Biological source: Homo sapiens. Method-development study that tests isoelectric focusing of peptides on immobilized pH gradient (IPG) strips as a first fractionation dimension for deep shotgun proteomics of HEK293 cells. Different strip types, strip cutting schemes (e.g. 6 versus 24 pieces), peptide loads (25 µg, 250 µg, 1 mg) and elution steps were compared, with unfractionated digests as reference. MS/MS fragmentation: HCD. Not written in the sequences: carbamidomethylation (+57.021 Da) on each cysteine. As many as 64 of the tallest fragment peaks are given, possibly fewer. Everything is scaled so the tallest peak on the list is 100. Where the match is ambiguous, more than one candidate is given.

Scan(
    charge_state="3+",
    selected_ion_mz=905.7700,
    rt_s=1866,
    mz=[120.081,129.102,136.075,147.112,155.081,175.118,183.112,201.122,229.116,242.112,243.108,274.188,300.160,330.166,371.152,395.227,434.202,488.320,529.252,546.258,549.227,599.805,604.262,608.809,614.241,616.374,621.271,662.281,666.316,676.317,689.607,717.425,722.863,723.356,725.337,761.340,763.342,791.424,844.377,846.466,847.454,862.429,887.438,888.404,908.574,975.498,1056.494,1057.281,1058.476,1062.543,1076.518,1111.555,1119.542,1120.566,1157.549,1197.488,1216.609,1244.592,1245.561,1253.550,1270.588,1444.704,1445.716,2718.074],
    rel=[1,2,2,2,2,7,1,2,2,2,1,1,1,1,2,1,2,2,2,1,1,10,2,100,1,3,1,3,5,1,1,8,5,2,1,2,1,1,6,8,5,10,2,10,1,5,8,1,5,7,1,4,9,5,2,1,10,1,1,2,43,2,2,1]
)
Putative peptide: [Acetyl]-DYESYTWRKLDPGSEETQTLVR
Probability correct: 0.90
Other contenders: nothing close
PTMs: acetylation on the N-terminus
Elemental formula: C119H179N31O42
Theoretical neutral mass: 2714.2824 Da
Error: +2.1 ppm
Bonds covered: 12 of 21
From protein: Elongation factor 1-gamma (EEF1G, P26641)
Position in protein: 393-414
Taxon: Homo sapiens
Fragment ions:
175.118 y1
274.188 y2
488.320 y4
616.374 y5
717.425 y6
846.466 y7
975.498 y8
1062.543 y9
1119.542 y10
1216.609 y11
608.809 y11^2+
666.316 y12^2+
1444.704 y13
722.863 y13^2+
599.805 y11-H2O^2+
1253.550 b9-H2O
155.081 internal-PG
201.122 internal-LD-CO
229.116 internal-LD
242.112 internal-PGS
371.152 internal-PGSE
136.075 imm. Y
1445.716 y13 13C